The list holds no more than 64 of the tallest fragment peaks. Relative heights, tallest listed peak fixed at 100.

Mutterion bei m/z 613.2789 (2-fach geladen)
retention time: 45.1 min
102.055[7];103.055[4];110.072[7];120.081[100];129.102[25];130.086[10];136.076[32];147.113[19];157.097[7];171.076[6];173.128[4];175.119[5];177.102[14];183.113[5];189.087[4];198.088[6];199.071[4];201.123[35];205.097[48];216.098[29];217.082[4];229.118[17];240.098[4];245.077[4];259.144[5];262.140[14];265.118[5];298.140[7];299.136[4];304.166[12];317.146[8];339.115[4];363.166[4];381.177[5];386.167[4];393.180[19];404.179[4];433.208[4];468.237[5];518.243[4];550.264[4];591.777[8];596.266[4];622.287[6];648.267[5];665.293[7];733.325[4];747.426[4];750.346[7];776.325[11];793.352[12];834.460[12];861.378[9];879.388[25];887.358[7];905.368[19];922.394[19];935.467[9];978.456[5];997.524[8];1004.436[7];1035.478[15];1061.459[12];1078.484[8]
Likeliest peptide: FGVEQDR(cit)MDK - confident, 98%
Calculated mass: 1224.5445 Da
Precursor mass error: -1.0 ppm
Explained intensity: 59%
Backbone bonds with an ion: 9 of 9
Protein match: Src substrate cortactin (CTTN, Q14247)
Residues: 88-97
Precursor neutral mass: 1224.543 Da
Labelled peaks: 102.06 [E immonium], 120.08 [F immonium], 129.10 [y1-H2O+], 130.09 [y1-NH3+], 147.11 [y1+], 157.10 [GV internal], 177.10 [a2+], 201.12 [VE-CO internal], 205.10 [b2+], 229.12 [VE internal], 262.14 [y2+], 304.17 [b3+], 393.18 [y3+], 433.21 [b4+], 550.26 [y4+], 648.27 [y5-NH3+], 665.29 [y5+], 776.33 [y6-NH3+], 793.35 [y6+], 905.37 [y7-NH3+], 922.39 [y7+], 1004.44 [y8-NH3+], 1061.46 [y9-NH3+], 1078.48 [y9+]

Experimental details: Taxonomy: Homo sapiens. Digestion enzyme: trypsin. MS2 fragmentation method: HCD.